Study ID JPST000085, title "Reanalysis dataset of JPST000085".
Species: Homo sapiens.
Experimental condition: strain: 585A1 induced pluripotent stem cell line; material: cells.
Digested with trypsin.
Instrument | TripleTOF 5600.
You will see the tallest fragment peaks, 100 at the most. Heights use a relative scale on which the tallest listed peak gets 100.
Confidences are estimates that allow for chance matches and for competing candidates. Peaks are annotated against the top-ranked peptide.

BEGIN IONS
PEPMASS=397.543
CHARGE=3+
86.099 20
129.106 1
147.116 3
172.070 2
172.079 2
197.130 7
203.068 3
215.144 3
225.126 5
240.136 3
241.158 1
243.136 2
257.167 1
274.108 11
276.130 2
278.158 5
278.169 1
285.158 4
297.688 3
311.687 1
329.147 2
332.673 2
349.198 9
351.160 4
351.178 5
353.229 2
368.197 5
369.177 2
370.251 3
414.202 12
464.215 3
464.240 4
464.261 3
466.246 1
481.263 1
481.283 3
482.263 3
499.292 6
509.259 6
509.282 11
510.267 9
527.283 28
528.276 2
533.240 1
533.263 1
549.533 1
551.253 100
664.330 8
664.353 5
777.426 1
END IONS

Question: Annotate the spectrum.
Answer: 551.25 = y5, 527.28 = b5, 86.10 = immonium L/I, 414.20 = b4, 274.11 = internal SDA, 509.28 = b5-H2O, 349.20 = y3, 510.27 = b5-NH3, 664.33 = y6, 499.29 = a5, 225.13 = b2-H2O, 278.16 = y2, 285.16 = internal IGN, 215.14 = a2, 203.07 = internal SD, 464.22 = y4, 147.12 = y1, 332.67 = y6++, 243.14 = b2, 276.13 = y5++, 777.43 = y7, 533.24 = y5-H2O

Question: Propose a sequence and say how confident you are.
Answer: EIGNIISDAMK [secure]

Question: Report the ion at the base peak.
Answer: That's y5 at m/z 551.253, in other words the last 5 residues (SDAMK), charge 1+.

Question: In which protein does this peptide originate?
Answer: 60 kDa heat shock protein, mitochondrial (HSPD1, P10809), residues 181 to 191.